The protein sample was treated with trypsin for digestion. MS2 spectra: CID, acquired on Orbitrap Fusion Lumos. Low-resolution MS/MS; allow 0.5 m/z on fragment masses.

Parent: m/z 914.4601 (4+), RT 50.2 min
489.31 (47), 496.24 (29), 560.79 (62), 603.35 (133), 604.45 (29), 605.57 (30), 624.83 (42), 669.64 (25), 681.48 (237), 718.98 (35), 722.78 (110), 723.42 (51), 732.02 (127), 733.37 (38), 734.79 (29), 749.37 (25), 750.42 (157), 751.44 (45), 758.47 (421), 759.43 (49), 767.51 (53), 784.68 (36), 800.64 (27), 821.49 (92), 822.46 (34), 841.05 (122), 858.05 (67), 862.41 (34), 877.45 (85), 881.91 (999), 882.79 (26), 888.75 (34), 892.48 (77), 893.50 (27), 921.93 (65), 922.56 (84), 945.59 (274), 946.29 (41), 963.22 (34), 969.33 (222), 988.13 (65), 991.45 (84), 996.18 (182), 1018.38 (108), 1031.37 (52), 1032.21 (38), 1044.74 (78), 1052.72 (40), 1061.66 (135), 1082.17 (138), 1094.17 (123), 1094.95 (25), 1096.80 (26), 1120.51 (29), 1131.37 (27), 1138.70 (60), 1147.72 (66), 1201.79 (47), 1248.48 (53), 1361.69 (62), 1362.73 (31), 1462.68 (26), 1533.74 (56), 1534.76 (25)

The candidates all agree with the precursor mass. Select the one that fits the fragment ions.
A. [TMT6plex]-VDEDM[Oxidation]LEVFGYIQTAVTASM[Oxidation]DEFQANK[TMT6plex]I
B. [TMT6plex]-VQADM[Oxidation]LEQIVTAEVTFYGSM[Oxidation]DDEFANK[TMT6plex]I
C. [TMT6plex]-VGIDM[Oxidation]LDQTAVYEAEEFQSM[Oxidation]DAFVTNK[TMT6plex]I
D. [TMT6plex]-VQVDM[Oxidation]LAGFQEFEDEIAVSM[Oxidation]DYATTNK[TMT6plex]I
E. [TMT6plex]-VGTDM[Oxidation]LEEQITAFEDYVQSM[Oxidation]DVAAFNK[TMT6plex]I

Option E. Series b and y, matched ions: 3 for A, 6 for B, 4 for C, 4 for D and 20 for E.

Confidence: very strong, 99%
Matched peaks: 489.31 [y2], 603.35 [y3], 750.42 [y4], 821.49 [y5], 892.48 [y6], 734.79 [y11^2+], 988.13 [y15^2+], 1061.66 [y16^2+], 1147.72 [y18^2+], 749.37 [b5], 862.41 [b6], 991.45 [b7], 1120.51 [b8], 1248.48 [b9], 1361.69 [b10], 681.48 [b10^2+], 1462.68 [b11], 732.02 [b11^2+], 1533.74 [b12], 841.05 [b13^2+], 1094.17 [b17^2+], 733.37 [y4-NH3], 758.47 [b12-H2O^2+], 604.45 [y3 iso1], 751.44 [y4 iso1], 822.46 [y5 iso1], 893.50 [y6 iso1], 1362.73 [b10 iso1], 1534.76 [b12 iso1]